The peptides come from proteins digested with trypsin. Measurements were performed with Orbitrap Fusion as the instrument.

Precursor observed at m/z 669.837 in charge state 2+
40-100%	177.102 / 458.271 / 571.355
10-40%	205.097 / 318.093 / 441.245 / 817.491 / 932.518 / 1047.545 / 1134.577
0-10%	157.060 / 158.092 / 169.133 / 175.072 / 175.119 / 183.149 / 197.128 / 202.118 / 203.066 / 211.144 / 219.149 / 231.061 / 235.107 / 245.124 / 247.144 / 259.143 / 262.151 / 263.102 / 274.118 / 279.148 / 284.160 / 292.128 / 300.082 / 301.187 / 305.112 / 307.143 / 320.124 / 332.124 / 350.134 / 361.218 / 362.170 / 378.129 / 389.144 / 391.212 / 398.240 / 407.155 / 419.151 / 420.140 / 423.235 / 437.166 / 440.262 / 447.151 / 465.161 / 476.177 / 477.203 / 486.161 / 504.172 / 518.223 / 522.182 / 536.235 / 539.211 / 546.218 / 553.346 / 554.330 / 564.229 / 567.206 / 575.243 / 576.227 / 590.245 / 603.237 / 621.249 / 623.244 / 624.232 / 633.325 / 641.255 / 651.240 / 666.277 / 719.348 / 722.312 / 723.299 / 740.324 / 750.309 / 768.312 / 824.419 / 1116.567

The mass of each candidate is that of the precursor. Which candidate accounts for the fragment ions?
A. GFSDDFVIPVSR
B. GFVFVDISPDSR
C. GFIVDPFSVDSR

A, namely GFSDDFVIPVSR. Totals of matched b and y ions: 14 for A, 4 for B and 4 for C.

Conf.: secure
Assignments: y1-NH3 = 158.09, int(PV-CO) = 169.13, int(SD-CO) = 175.07, y1 = 175.12, a2 = 177.10, int(IP-CO) = 183.15, int(PV) = 197.13, int(SD) = 203.07, b2 = 205.10, int(IP) = 211.14, int(FV-CO) = 219.15, int(DD) = 231.06, int(FS) = 235.11, y2-NH3 = 245.12, int(FV) = 247.14, y2 = 262.15, int(DF) = 263.10, b3-H2O = 274.12, int(PVS) = 284.16, b3 = 292.13, int(SDD-H2O) = 300.08, int(SDD) = 318.09, int(FSD-H2O) = 332.12, int(FSD) = 350.13, y3 = 361.22, int(DFV) = 362.17, int(DDF) = 378.13, b4-H2O = 389.14, b4 = 407.16, y4-H2O = 440.26, y4-NH3 = 441.25, y4 = 458.27, int(FSDD) = 465.16, b5-H2O = 504.17, b5 = 522.18, y5-H2O = 553.35, y5-NH3 = 554.33, y5 = 571.36, b6-H2O = 651.24, a7 = 740.32, b7-H2O = 750.31, b7 = 768.31, y7 = 817.49, y8 = 932.52, y9 = 1047.55, y10-H2O = 1116.57, y10 = 1134.58